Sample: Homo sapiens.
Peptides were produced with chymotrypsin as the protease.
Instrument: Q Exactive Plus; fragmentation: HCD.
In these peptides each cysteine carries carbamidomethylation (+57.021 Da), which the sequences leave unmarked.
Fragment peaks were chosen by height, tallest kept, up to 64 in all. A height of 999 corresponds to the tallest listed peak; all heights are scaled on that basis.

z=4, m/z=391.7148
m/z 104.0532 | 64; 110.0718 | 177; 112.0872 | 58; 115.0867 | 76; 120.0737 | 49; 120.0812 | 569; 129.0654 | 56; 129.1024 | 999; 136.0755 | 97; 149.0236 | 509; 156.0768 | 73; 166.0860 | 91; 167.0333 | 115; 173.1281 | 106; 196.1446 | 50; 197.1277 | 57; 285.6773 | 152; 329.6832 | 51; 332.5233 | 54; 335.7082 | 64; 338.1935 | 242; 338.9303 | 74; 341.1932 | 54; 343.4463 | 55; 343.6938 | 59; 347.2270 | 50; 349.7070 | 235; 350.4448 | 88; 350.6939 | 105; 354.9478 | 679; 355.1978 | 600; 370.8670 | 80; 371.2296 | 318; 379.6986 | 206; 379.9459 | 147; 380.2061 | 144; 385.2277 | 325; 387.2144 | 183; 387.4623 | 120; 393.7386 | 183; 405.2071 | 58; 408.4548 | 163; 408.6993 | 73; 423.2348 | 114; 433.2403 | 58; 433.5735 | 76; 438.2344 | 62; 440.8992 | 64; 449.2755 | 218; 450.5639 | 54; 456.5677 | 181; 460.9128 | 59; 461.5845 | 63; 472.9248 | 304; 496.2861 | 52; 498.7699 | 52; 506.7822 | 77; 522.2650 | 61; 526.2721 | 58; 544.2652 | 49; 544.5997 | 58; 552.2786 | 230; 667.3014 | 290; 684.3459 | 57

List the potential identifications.
SRAVRQAKDERTF
Confidence: almost certain, 99%
Close rivals: none found

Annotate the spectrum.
[(112.09, "imm R-NH3"), (120.08, "imm F"), (166.09, "y(1)"), (285.68, "b(5) 2+"), (338.19, "b(9) 3+"), (341.19, "b(6)-NH3 2+"), (349.71, "b(6) 2+"), (385.23, "b(7) 2+"), (387.21, "p-H2O 4+"), (387.46, "p-NH3 4+"), (423.23, "y(3)"), (433.24, "b(11) 3+"), (433.57, "b(11) 3+ 13C"), (449.28, "b(8) 2+"), (506.78, "b(9) 2+"), (552.28, "y(4)"), (667.30, "y(5)")]

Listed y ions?
y1, y3, y4 and y5.

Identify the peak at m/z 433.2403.
The ion b(11) 3+ gives the peak at m/z 433.2403; it corresponds to the first 11 residues (SRAVRQAKDER), charge 3+.

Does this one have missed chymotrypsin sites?
None present.

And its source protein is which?
Myosin-10 (MYH10, P35580), residues 269 to 281.